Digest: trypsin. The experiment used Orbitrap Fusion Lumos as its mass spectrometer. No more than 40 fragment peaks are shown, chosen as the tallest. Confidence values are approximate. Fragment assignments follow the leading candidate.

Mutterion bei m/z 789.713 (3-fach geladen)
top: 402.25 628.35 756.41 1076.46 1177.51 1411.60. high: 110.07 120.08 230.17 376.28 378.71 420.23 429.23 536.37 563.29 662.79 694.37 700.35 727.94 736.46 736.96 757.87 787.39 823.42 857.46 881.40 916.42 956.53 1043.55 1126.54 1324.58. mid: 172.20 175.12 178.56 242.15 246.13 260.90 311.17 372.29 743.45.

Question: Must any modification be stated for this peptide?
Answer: Yes. On the peptide: a TMT 6/10/11-plex tag on the N-terminus and carbamidomethylation on C11.

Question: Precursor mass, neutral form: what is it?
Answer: The value is 2366.117 Da, the product of (m/z − 1.00728) and 3.

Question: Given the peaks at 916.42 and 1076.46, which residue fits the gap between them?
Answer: The gap comes to 160.04. The residue that fits is cysteine (C) with carbamidomethylation, residue mass 160.03.

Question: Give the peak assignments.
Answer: 175.12 y1 +R; 563.29 y5; 700.35 y6 +H; 787.39 y7 +S; 916.42 y8 +E; 1076.46 y9 +C[Carbamidomethyl]; 1177.51 y10 +T; 1324.58 y11 +F; 662.79 y11++; 1411.60 y12 +S; 402.25 b2 +[TMT6plex]-AT; 628.35 b4 +PE; 756.41 b5 +Q; 857.46 b6 +T; 956.53 b7 +V; 1043.55 b8 +S; 110.07 imm. H; 120.08 imm. F; 230.17 whole tag

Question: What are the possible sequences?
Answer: [TMT6plex]-ATPEQTVSFTC[Carbamidomethyl]ESHGFSPR
Match confidence: 99%

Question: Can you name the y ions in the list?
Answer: y1, y5, y6, y7, y8, y9, y10, y11 and y12.